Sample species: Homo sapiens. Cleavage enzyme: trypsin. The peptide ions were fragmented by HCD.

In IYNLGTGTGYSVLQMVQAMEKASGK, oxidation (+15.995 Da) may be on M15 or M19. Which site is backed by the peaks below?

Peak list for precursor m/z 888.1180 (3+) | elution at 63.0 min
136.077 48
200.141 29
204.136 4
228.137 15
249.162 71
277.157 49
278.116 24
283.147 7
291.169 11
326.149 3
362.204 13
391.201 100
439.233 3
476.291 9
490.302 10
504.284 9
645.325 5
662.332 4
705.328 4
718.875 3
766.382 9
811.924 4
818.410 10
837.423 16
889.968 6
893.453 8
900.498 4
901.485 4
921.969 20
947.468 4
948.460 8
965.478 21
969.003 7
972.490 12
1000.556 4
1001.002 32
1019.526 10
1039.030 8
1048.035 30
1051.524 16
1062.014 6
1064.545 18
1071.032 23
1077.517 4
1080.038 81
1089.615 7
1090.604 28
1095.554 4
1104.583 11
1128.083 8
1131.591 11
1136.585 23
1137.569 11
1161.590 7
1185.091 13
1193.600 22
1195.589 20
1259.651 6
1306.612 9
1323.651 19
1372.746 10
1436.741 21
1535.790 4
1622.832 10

M19 bears the modification, and the peptide is IYNLGTGTGYSVLQMVQAM(ox)EKASGK. Judged by y8 at 837.423, y9 at 965.478 and y10 at 1064.545, the fit is to M19 and not to M15.

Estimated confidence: 0.99
Marked peaks: 136.077 -> immonium Y, 200.141 -> int. KA, 204.136 -> y2, 228.137 -> int. NL, 249.162 -> a2, 277.157 -> b2, 278.116 -> int. YN, 291.169 -> y3, 362.204 -> y4, 391.201 -> b3, 476.291 -> a4, 490.302 -> y5, 504.284 -> b4, 645.325 -> b6-NH3, 662.332 -> y12++, 718.875 -> y13++, 766.382 -> y7, 811.924 -> y15++, 837.423 -> y8, 889.968 -> y17-CH4SO++, 893.453 -> y16++, 901.485 -> y9-CH4SO, 921.969 -> y17++, 947.468 -> y9-H2O, 948.460 -> y9-NH3, 965.478 -> y9, 969.003 -> y19-CH4SO++, 972.490 -> y18++, 1000.556 -> y10-CH4SO, 1001.002 -> y19++, 1019.526 -> y20-CH4SO++, 1048.035 -> y21-CH4SO++, 1051.524 -> y20++, 1064.545 -> y10, 1071.032 -> y21-H2O++, 1080.038 -> y21++, 1104.583 -> y22-CH4SO++, 1131.591 -> y11-CH4SO, 1136.585 -> y22++, 1185.091 -> y23-NH3++, 1193.600 -> y23++, 1195.589 -> y11, 1259.651 -> y12-CH4SO, 1306.612 -> y12-NH3, 1323.651 -> y12, 1436.741 -> y13, 1535.790 -> y14, 1622.832 -> y15